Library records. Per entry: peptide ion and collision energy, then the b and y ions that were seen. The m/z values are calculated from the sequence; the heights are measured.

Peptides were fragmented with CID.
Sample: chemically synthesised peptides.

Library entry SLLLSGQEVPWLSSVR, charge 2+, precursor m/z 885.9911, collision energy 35
m_z:314.21 I:40 ion:b(3) | m_z:361.22 I:30 ion:y(3) | m_z:427.29 I:30 ion:b(4) | m_z:448.25 I:140 ion:y(4) | m_z:514.32 I:30 ion:b(5) | m_z:561.34 I:50 ion:y(5) | m_z:571.34 I:20 ion:b(6) | m_z:672.85 I:20 ion:y(12)++ | m_z:699.40 I:40 ion:b(7) | m_z:729.39 I:40 ion:y(13)++ |
m_z:747.41 I:50 ion:y(6) | m_z:785.93 I:40 ion:y(14)++ | m_z:828.45 I:200 ion:b(8) | m_z:842.48 I:50 ion:y(15)++ | m_z:844.47 I:999 ion:y(7) | m_z:927.51 I:310 ion:b(9) | m_z:943.54 I:210 ion:y(8) | m_z:1024.57 I:20 ion:b(10) | m_z:1072.58 I:130 ion:y(9) | m_z:1200.64 I:60 ion:y(10) |
m_z:1210.65 I:30 ion:b(11) | m_z:1257.66 I:120 ion:y(11) | m_z:1323.73 I:90 ion:b(12) | m_z:1344.69 I:120 ion:y(12) | m_z:1410.76 I:30 ion:b(13) | m_z:1596.86 I:20 ion:b(15)

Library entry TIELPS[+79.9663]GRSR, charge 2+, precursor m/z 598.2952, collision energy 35
m_z:175.12 I:30 ion:y(1) | m_z:215.14 I:140 ion:b(2) | m_z:262.15 I:20 ion:y(2) | m_z:321.64 I:100 ion:y(5)++ | m_z:344.18 I:370 ion:b(3) | m_z:370.17 I:100 ion:y(6)++ | m_z:418.25 I:20 ion:y(3) | m_z:426.71 I:270 ion:y(7)++ | m_z:457.27 I:280 ion:b(4) | m_z:475.27 I:270 ion:y(4) |
m_z:491.23 I:220 ion:y(8)++ | m_z:511.24 I:40 ion:b(9)++ | m_z:547.77 I:70 ion:y(9)++ | m_z:554.32 I:100 ion:b(5) | m_z:642.27 I:90 ion:y(5) | m_z:721.32 I:30 ion:b(6) | m_z:739.32 I:999 ion:y(6) | m_z:778.34 I:30 ion:b(7) | m_z:852.41 I:80 ion:y(7) | m_z:934.44 I:50 ion:b(8) |
m_z:981.45 I:110 ion:y(8) | m_z:1021.47 I:30 ion:b(9)

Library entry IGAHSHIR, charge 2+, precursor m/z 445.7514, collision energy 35
m_z:171.11 I:60 ion:b(2) | m_z:175.12 I:100 ion:y(1) | m_z:242.15 I:30 ion:b(3) | m_z:288.20 I:100 ion:y(2) | m_z:325.18 I:689 ion:y(5)++ | m_z:360.70 I:380 ion:y(6)++ | m_z:379.21 I:190 ion:b(4) | m_z:389.21 I:999 ion:y(7)++ | m_z:425.26 I:190 ion:y(3) | m_z:466.24 I:70 ion:b(5) |
m_z:512.29 I:589 ion:y(4) | m_z:603.30 I:60 ion:b(6) | m_z:649.35 I:190 ion:y(5) | m_z:716.38 I:140 ion:b(7) | m_z:720.39 I:50 ion:y(6) | m_z:777.41 I:80 ion:y(7)

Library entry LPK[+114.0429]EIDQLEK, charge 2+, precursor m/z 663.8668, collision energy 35
m_z:211.14 I:30 ion:b(2) | m_z:276.16 I:90 ion:y(2) | m_z:316.67 I:10 ion:y(5)++ | m_z:348.21 I:20 ion:b(5)++ | m_z:373.21 I:20 ion:y(6)++ | m_z:389.24 I:60 ion:y(3) | m_z:453.28 I:180 ion:b(3) | m_z:469.75 I:50 ion:b(7)++ | m_z:517.30 I:230 ion:y(4) | m_z:526.29 I:50 ion:b(8)++ |
m_z:558.80 I:310 ion:y(8)++ | m_z:582.32 I:150 ion:b(4) | m_z:590.81 I:160 ion:b(9)++ | m_z:607.32 I:999 ion:y(9)++ | m_z:632.33 I:250 ion:y(5) | m_z:695.41 I:80 ion:b(5) | m_z:745.41 I:110 ion:y(6) | m_z:810.44 I:190 ion:b(6) | m_z:874.45 I:190 ion:y(7) | m_z:938.49 I:90 ion:b(7) |
m_z:1051.58 I:100 ion:b(8) | m_z:1116.59 I:100 ion:y(8) | m_z:1180.62 I:130 ion:b(9)

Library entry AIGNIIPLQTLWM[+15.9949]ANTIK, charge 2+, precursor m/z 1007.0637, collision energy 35
m_z:356.19 I:20 ion:b(4) | m_z:469.28 I:80 ion:b(5) | m_z:546.32 I:20 ion:y(5) | m_z:582.36 I:130 ion:b(6) | m_z:693.36 I:30 ion:y(6) | m_z:716.39 I:30 ion:y(12)++ | m_z:772.93 I:40 ion:y(13)++ | m_z:879.44 I:70 ion:y(7) | m_z:915.00 I:20 ion:y(16)++ | m_z:920.56 I:20 ion:b(9) |
m_z:992.52 I:30 ion:y(8) | m_z:1093.57 I:70 ion:y(9) | m_z:1134.69 I:20 ion:b(11) | m_z:1221.63 I:40 ion:y(10) | m_z:1320.77 I:10 ion:b(12) | m_z:1334.71 I:10 ion:y(11) | m_z:1431.77 I:999 ion:y(12) | m_z:1467.80 I:10 ion:b(13) | m_z:1544.85 I:130 ion:y(13) | m_z:1657.93 I:10 ion:y(14)

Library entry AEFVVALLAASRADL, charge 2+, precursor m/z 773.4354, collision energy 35
m_z:247.13 I:83 ion:y(2) | m_z:318.17 I:104 ion:y(3) | m_z:447.22 I:21 ion:b(4) | m_z:474.27 I:250 ion:y(4) | m_z:500.79 I:83 ion:y(10)++ | m_z:546.29 I:21 ion:b(5) | m_z:561.30 I:208 ion:y(5) | m_z:614.86 I:479 ion:b(12)++ | m_z:617.33 I:21 ion:b(6) | m_z:632.34 I:166 ion:y(6) |
m_z:650.37 I:520 ion:b(13)++ | m_z:703.37 I:125 ion:y(7) | m_z:707.89 I:999 ion:b(14)++ | m_z:730.41 I:125 ion:b(7) | m_z:816.46 I:62 ion:y(8) | m_z:843.50 I:229 ion:b(8) | m_z:914.53 I:312 ion:b(9) | m_z:985.57 I:458 ion:b(10) | m_z:1000.58 I:21 ion:y(10) | m_z:1072.60 I:333 ion:b(11) |
m_z:1228.70 I:479 ion:b(12) | m_z:1299.74 I:375 ion:b(13) | m_z:1414.77 I:42 ion:b(14)

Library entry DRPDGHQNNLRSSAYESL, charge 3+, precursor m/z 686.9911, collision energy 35
m_z:219.13 I:50 ion:y(2) | m_z:339.65 I:10 ion:b(6)++ | m_z:348.18 I:10 ion:y(3) | m_z:403.68 I:40 ion:b(7)++ | m_z:456.72 I:10 ion:y(8)++ | m_z:460.70 I:20 ion:b(8)++ | m_z:484.22 I:110 ion:b(4) | m_z:511.24 I:30 ion:y(4) | m_z:513.27 I:10 ion:y(9)++ | m_z:517.72 I:40 ion:b(9)++ |
m_z:541.24 I:20 ion:b(5) | m_z:570.29 I:20 ion:y(10)++ | m_z:574.27 I:60 ion:b(10)++ | m_z:582.28 I:20 ion:y(5) | m_z:627.31 I:20 ion:y(11)++ | m_z:652.32 I:90 ion:b(11)++ | m_z:669.31 I:270 ion:y(6) | m_z:678.30 I:130 ion:b(6) | m_z:739.35 I:30 ion:b(13)++ | m_z:759.87 I:20 ion:y(13)++ |
m_z:774.87 I:220 ion:b(14)++ | m_z:788.38 I:110 ion:y(14)++ | m_z:806.35 I:10 ion:b(7) | m_z:856.40 I:370 ion:b(15)++ | m_z:894.42 I:30 ion:y(16)++ | m_z:912.44 I:90 ion:y(8) | m_z:920.92 I:999 ion:b(16)++ | m_z:964.44 I:250 ion:b(17)++ | m_z:1253.61 I:10 ion:y(11)

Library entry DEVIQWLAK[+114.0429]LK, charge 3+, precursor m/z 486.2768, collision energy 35
m_z:147.11 I:20 ion:y(1) | m_z:245.08 I:250 ion:b(2) | m_z:260.20 I:60 ion:y(2) | m_z:287.19 I:40 ion:y(4)++ | m_z:344.15 I:180 ion:b(3) | m_z:436.77 I:70 ion:y(6)++ | m_z:457.23 I:220 ion:b(4) | m_z:500.80 I:100 ion:y(7)++ | m_z:502.33 I:110 ion:y(3) | m_z:557.34 I:460 ion:y(8)++ |
m_z:573.37 I:500 ion:y(4) | m_z:585.29 I:60 ion:b(5) | m_z:599.32 I:110 ion:b(9)++ | m_z:606.88 I:999 ion:y(9)++ | m_z:655.86 I:40 ion:b(10)++ | m_z:671.40 I:40 ion:y(10)++ | m_z:686.46 I:80 ion:y(5) | m_z:771.37 I:160 ion:b(6) | m_z:872.54 I:40 ion:y(6) | m_z:884.45 I:30 ion:b(7)

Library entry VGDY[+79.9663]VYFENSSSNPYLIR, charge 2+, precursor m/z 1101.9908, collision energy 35
m_z:401.29 I:90 ion:y(3) | m_z:515.15 I:150 ion:b(4) | m_z:564.35 I:40 ion:y(4) | m_z:614.22 I:170 ion:b(5) | m_z:661.40 I:999 ion:y(5) | m_z:775.45 I:310 ion:y(6) | m_z:777.29 I:230 ion:b(6) | m_z:844.92 I:20 ion:y(14)++ | m_z:862.48 I:250 ion:y(7) | m_z:924.35 I:230 ion:b(7) |
m_z:949.51 I:350 ion:y(8) | m_z:966.43 I:20 ion:y(15)++ | m_z:1036.54 I:430 ion:y(9) | m_z:1052.46 I:10 ion:y(17)++ | m_z:1053.40 I:340 ion:b(8) | m_z:1150.59 I:729 ion:y(10) | m_z:1167.44 I:130 ion:b(9) | m_z:1254.47 I:100 ion:b(10) | m_z:1279.63 I:669 ion:y(11) | m_z:1341.50 I:40 ion:b(11) |
m_z:1426.70 I:689 ion:y(12) | m_z:1428.54 I:120 ion:b(12) | m_z:1542.58 I:300 ion:b(13) | m_z:1589.76 I:529 ion:y(13) | m_z:1639.63 I:10 ion:b(14) | m_z:1688.83 I:80 ion:y(14) | m_z:1802.69 I:50 ion:b(15) | m_z:1915.78 I:50 ion:b(16)

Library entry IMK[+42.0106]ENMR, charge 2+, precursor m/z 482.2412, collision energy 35
m_z:175.12 I:40 ion:y(1) | m_z:245.13 I:160 ion:b(2) | m_z:306.16 I:40 ion:y(2) | m_z:360.18 I:210 ion:y(5)++ | m_z:415.24 I:220 ion:b(3) | m_z:420.20 I:110 ion:y(3) | m_z:425.70 I:440 ion:y(6)++ | m_z:544.28 I:50 ion:b(4) | m_z:549.24 I:350 ion:y(4) | m_z:658.32 I:30 ion:b(5) |
m_z:719.35 I:999 ion:y(5) | m_z:789.36 I:20 ion:b(6) | m_z:850.39 I:140 ion:y(6)

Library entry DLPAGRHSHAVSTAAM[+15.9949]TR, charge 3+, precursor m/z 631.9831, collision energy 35
m_z:229.12 I:33 ion:b(2) | m_z:486.24 I:300 ion:b(9)++ | m_z:494.24 I:200 ion:y(4) | m_z:521.76 I:766 ion:b(10)++ | m_z:530.76 I:67 ion:y(10)++ | m_z:565.28 I:200 ion:y(5) | m_z:571.30 I:699 ion:b(11)++ | m_z:574.28 I:100 ion:y(11)++ | m_z:614.81 I:133 ion:b(12)++ | m_z:642.81 I:33 ion:y(12)++ |
m_z:666.32 I:266 ion:y(6) | m_z:700.86 I:67 ion:b(14)++ | m_z:736.37 I:67 ion:b(15)++ | m_z:747.39 I:67 ion:b(7) | m_z:749.37 I:100 ion:y(14)++ | m_z:753.36 I:766 ion:y(7) | m_z:784.89 I:200 ion:y(15)++ | m_z:809.89 I:33 ion:b(16)++ | m_z:833.42 I:666 ion:y(16)++ | m_z:834.42 I:999 ion:b(8) |
m_z:852.42 I:433 ion:y(8) | m_z:923.46 I:233 ion:y(9)